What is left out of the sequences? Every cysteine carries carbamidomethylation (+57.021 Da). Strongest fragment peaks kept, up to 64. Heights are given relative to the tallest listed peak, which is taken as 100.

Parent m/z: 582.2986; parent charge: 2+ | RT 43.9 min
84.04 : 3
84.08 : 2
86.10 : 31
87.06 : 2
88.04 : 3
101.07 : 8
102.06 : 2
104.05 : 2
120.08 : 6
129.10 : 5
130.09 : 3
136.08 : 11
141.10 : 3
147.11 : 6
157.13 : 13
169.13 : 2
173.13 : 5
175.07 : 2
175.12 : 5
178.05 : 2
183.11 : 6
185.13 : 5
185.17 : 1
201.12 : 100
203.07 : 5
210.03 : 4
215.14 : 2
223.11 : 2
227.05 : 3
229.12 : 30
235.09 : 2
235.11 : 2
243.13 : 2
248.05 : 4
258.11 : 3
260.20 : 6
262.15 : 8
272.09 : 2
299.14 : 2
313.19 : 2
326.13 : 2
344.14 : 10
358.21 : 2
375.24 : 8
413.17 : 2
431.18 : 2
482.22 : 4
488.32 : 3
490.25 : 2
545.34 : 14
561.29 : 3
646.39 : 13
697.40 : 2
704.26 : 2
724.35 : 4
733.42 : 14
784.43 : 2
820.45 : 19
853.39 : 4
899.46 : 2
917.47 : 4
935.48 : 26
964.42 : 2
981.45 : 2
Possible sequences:
1. DLDSSTGIISR - confident, 99%
Modified residues: none
Formula: C47H82N14O20
Explained intensity: 67%
Taxon: Porites lobata
Measured neutral mass: 1162.583 Da
Residues whose order the peaks leave open: D1-L2
Fragment assignments: 175.12 y(1) | 262.15 y(2) | 375.24 y(3) | 488.32 y(4) | 545.34 y(5) | 646.39 y(6) | 733.42 y(7) | 820.45 y(8) | 935.48 y(9) | 229.12 b(2) | 344.14 b(3) | 431.18 b(4) | 358.21 y(3)-NH3 | 917.47 y(9)-H2O | 326.13 b(3)-H2O | 413.17 b(4)-H2O | 88.04 a(1) | 201.12 a(2) | 175.07 int(SS) | 203.07 int(DS) | 86.10 immonium L/I

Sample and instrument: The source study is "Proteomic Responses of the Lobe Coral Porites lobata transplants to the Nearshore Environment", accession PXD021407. Sample origin: Porites lobata. Recorded for this sample: material: coral fragment; extract: host S9 post-mitochondrial protein fraction, tryptic digest. Proteins were cut into peptides with trypsin. How were the spectra acquired? On Q Exactive, using HCD.